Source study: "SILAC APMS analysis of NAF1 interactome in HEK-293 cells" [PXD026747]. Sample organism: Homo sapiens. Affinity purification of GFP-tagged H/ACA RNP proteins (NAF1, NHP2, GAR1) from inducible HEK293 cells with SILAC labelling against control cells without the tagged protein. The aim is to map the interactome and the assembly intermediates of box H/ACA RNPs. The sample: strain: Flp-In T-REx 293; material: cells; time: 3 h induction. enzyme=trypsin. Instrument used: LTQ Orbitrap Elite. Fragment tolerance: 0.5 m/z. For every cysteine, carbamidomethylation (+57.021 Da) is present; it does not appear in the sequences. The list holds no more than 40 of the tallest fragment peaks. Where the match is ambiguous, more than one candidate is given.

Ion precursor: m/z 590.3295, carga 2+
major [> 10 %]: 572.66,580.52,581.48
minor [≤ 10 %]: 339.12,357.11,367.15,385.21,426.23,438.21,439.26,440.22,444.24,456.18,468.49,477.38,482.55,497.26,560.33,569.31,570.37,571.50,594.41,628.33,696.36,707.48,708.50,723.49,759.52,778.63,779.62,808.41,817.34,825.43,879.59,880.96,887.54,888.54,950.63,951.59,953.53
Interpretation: QTATALPTGTSK(+4.03) (99%)
Explained intensity: 59%
Bonds covered: 5 of 11
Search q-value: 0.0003
Source protein: E3 ubiquitin-protein ligase SIAH1 (SIAH1, Q8IUQ4)
Location: 4-15
Taxon: Homo sapiens
Marked peaks: 594.41 (y6) | 707.48 (y7) | 778.63 (y8) | 879.59 (y9) | 440.22 (y9²⁺) | 950.63 (y10) | 456.18 (b5-NH3) | 569.31 (b6-NH3) | 581.48 (p-H2O²⁺) | 570.37 (b6-NH3+i) | 708.50 (y7+i) | 779.62 (y8+i) | 951.59 (y10+i)